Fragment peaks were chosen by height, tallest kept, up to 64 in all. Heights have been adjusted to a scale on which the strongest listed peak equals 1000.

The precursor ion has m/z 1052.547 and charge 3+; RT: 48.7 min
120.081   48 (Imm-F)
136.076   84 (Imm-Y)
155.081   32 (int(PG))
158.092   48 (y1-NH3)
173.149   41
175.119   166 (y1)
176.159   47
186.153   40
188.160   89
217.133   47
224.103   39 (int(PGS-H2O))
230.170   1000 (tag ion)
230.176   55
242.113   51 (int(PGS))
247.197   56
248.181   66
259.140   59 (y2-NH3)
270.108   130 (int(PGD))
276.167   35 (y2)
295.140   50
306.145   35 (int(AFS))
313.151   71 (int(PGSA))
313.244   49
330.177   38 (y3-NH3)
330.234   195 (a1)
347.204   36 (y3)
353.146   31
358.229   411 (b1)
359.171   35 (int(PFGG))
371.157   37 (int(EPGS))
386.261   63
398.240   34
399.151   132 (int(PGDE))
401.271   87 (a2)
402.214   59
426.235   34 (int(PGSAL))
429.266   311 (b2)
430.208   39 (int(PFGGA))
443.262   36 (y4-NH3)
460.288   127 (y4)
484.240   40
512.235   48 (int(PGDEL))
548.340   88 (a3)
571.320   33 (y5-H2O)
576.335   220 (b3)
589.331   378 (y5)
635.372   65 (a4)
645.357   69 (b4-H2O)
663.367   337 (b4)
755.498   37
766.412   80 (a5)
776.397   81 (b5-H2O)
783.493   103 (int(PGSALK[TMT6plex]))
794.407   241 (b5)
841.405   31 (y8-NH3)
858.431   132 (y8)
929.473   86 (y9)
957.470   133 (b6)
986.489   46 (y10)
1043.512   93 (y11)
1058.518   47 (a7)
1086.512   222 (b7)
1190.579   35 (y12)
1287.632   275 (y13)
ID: [TMT6plex]-QAFSMYEPGSALK[TMT6plex]PFGGAPGDELATR (0.99)
PTMs: a TMT 6/10/11-plex tag on the N-terminus and a TMT 6/10/11-plex tag on K13
Molecular formula: C136[13C]8H221N33[15N]2O42S
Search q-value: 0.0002
Measured neutral mass: 3154.619 Da
Stretches of unproven order: P8-K13, P19-D21

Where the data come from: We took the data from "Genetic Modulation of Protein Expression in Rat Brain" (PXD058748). Biological source: Rattus norvegicus. Recorded for this sample: material: whole brain. Proteins were cut into peptides with trypsin. For these measurements the instrument was Orbitrap Fusion and fragmentation was done by HCD.